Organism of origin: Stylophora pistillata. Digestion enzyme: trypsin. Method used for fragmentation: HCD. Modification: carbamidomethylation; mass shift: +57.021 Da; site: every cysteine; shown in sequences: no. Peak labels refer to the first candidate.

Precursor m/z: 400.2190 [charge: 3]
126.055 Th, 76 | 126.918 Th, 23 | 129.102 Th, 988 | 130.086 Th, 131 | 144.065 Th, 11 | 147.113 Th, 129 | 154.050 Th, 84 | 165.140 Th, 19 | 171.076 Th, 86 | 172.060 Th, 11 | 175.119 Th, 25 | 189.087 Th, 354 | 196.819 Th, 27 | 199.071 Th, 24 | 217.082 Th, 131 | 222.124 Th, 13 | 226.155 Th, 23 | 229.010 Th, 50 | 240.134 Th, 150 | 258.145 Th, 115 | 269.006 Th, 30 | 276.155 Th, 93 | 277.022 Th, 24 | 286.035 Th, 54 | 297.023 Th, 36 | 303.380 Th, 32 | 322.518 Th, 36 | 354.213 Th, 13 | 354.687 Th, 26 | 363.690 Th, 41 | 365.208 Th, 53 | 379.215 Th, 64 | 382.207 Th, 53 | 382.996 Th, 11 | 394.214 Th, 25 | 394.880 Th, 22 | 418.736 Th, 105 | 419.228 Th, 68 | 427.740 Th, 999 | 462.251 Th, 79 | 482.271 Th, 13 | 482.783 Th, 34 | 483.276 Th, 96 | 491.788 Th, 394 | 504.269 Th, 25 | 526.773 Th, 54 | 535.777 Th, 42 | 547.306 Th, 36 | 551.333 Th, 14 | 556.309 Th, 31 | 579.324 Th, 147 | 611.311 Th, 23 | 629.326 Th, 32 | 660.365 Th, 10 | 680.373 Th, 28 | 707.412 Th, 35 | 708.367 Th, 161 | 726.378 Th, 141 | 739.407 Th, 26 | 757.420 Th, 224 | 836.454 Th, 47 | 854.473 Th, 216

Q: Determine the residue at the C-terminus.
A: K, lysine.

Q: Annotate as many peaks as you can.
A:
| m/z | ion |
|---|---|
| 129.102 | y1-H2O |
| 130.086 | y1-NH3 |
| 147.113 | y1 |
| 189.087 | a2 |
| 199.071 | b2-H2O |
| 217.082 | b2 |
| 226.155 | KP internal |
| 258.145 | y2-H2O |
| 276.155 | y2 |
| 379.215 | y6++ |
| 394.214 | parent-H2O+++ |
| 418.736 | y7-H2O++ |
| 419.228 | y7-NH3++ |
| 427.740 | y7++ |
| 462.251 | b8++ |
| 482.271 | PRVE internal |
| 482.783 | y8-H2O++ |
| 483.276 | y8-NH3++ |
| 491.788 | y8++ |
| 504.269 | y4 |
| 526.773 | b9++ |
| 547.306 | y9-H2O++ |
| 556.309 | y9++ |
| 579.324 | PPRVE internal |
| 611.311 | PRVEE internal |
| 660.365 | y5 |
| 708.367 | PPRVEE internal |
| 739.407 | y6-H2O |
| 757.420 | y6 |
| 854.473 | y7 |

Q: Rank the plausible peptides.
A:
* SEKPPRVEEK, probability 99%

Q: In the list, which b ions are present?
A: b2, b8 and b9.